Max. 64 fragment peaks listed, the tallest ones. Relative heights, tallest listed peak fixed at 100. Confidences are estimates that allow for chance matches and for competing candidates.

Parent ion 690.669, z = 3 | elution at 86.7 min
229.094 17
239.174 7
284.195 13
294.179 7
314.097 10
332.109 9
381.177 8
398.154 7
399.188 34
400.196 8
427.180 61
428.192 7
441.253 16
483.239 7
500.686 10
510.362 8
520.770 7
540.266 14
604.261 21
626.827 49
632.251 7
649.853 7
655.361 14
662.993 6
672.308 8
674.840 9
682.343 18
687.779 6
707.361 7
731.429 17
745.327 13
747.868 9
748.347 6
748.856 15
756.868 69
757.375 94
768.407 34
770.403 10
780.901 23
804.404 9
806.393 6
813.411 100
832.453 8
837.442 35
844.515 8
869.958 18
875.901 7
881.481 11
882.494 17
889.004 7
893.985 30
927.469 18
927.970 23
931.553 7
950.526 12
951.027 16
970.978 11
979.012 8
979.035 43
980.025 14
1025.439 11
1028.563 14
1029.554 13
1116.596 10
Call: ESDLLMEHSFLNNVFFK, 99%
PTMs: none | Elemental formula: C95H140N22O28S | Calculated monoisotopic mass: 2068.9928 Da | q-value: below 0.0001 | Neutral mass: 2068.985 Da | Order not fixed by the main ion series: M6-E7, H8-S9, N12-V14, F16-K17
Labelled peaks:
y13^2: 813.411
y12^2 M+1: 757.375
y12^2: 756.868
b4-H2O: 427.180
y10^2: 626.827
y6: 768.407
y15^2 M+1: 927.970
y11-H2O^2: 682.343
y15^2: 927.469
y14^2: 869.958
internal NN: 229.094
y3: 441.253
y8: 1028.563
b5-H2O: 540.266
y7: 881.481
y16^2: 970.978
b3-H2O: 314.097
b3: 332.109
y13-H2O^2: 804.404
y12-H2O^2: 747.868
y2: 294.179
y12-NH3^2: 748.347

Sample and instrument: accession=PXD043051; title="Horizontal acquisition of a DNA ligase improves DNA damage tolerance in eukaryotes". The sample originates from Adineta vaga. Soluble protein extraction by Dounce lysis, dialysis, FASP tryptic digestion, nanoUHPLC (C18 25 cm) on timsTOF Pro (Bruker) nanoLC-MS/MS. Recorded for this sample: material: whole animal soluble protein extract. Digestion of the proteins employed trypsin. Measurements were performed with timsTOF Pro as the instrument.